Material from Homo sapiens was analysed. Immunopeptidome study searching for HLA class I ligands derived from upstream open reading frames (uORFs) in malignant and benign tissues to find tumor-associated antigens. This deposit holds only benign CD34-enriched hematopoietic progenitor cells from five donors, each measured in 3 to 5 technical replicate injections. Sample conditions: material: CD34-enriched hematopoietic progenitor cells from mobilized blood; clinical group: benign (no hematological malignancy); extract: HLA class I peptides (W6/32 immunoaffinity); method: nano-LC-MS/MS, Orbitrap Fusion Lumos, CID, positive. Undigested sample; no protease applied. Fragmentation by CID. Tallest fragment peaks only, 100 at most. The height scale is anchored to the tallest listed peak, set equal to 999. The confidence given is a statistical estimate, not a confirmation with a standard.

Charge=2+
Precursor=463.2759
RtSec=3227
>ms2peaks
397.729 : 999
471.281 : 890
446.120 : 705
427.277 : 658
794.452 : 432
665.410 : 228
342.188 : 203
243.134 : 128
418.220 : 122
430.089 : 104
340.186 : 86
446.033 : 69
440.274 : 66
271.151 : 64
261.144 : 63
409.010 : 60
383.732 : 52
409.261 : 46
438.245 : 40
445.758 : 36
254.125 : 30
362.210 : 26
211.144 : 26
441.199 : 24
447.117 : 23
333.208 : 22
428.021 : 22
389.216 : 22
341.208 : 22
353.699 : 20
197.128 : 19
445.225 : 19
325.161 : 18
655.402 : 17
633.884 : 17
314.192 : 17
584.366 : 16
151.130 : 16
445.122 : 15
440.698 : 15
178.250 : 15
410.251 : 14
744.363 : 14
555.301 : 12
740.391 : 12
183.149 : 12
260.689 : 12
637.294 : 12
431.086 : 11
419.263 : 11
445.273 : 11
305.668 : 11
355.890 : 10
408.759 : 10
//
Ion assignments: 261.144 -> y2 | 471.281 -> y4 | 584.366 -> y5 | 655.402 -> y6 | 271.151 -> b2 | 342.188 -> b3 | 665.410 -> b6 | 333.208 -> b6²⁺ | 794.452 -> b7 | 397.729 -> b7²⁺ | 243.134 -> y2-H2O | 254.125 -> b2-NH3 | 325.161 -> b3-NH3 | 438.245 -> b4-NH3 | 389.216 -> b7-NH3²⁺ | 314.192 -> a3 | 183.149 -> int LP-CO | 211.144 -> int LP | 340.186 -> int PLE
Sequence: NRALPLEL
Reliability: 99%
PTMs: none
Theoretical neutral mass: 924.5393 Da
Mass error: -2.2 ppm
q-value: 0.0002
Order taken from the database: N1-R2, P5-L6